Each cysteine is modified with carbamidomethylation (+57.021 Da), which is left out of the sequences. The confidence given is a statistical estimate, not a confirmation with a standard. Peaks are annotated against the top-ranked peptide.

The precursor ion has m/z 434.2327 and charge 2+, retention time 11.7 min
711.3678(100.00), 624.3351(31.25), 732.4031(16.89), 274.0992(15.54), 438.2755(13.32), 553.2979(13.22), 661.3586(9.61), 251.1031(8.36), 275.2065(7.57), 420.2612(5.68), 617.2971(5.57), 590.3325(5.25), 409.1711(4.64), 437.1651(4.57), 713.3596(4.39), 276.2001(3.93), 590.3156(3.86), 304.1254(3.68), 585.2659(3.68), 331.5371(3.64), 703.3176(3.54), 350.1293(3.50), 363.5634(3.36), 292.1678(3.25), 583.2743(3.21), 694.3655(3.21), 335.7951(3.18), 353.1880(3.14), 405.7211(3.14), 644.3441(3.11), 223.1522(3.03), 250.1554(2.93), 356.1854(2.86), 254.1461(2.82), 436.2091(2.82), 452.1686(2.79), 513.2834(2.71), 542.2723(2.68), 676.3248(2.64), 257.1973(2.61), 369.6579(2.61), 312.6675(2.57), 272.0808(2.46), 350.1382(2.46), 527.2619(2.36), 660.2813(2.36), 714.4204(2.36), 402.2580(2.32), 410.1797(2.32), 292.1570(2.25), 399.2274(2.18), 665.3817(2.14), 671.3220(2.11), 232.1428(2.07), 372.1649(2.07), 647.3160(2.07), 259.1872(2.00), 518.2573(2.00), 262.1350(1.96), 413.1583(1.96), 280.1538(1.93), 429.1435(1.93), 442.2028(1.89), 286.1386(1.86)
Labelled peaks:
mz,ion
275.2065,y2
438.2755,y3
553.2979,y4
624.3351,y5
312.6675,y5++
711.3678,y6
356.1854,y6++
405.7211,y7++
257.1973,y2-H2O
420.2612,y3-H2O
292.1678,int. YK
437.1651,int. SADY
Suggested sequence: GVSADYKK
Estimated probability: 99%
Competing matches: none
Precursor mass error: +1.2 ppm; Explained intensity: 50%; Organism: Caulobacter vibrioides; Order taken from the database: none

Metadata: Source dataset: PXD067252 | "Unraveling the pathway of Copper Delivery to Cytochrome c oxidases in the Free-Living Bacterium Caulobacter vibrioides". The sample was prepared from Caulobacter vibrioides NA1000. Proteins were digested with trypsin. The experiment used timsTOF Pro as its mass spectrometer.